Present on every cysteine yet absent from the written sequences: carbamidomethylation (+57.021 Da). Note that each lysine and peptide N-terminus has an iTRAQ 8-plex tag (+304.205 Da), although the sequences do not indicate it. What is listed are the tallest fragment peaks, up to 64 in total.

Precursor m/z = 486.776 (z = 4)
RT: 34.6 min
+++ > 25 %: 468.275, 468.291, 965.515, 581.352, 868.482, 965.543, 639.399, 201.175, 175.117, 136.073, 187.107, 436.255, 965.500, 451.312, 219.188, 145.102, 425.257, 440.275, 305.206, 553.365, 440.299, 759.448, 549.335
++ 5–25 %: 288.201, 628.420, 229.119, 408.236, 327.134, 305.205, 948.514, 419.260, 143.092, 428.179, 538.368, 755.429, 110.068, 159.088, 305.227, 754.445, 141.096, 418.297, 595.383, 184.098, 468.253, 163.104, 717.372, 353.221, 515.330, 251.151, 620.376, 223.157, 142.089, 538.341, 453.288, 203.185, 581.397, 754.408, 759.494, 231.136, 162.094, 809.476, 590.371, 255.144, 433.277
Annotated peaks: 175.117 y_1; 288.201 y_2; 425.257 y_3; 538.341 y_4; 639.399 y_5; 754.408 y_6; 965.515 y_8; 468.275 b_1; 581.352 b_2; 809.476 b_4; 408.236 y_3-NH3; 440.275 a_1; 553.365 a_2; 110.068 imm H; 136.073 imm Y
ID: YLLDGLPNDTIHIR
Match probability: 0.99
Also possible: n/a
Formula: C81[13C]7H142N23[15N]O25; Explained intensity: 32%; Observed mass: 1943.075 Da; Residues the ladder does not order: L3-D4, G5-L6, P7-N8

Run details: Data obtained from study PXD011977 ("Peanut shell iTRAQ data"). Species sampled: Arachis hypogaea. Sample details: run type: fraction series; material: shell; extract: high-pH reversed-phase peptide fraction; itraq channels: mixed treatment conditions. The peptides result from digestion with trypsin. Mass spectrometer: TripleTOF 5600.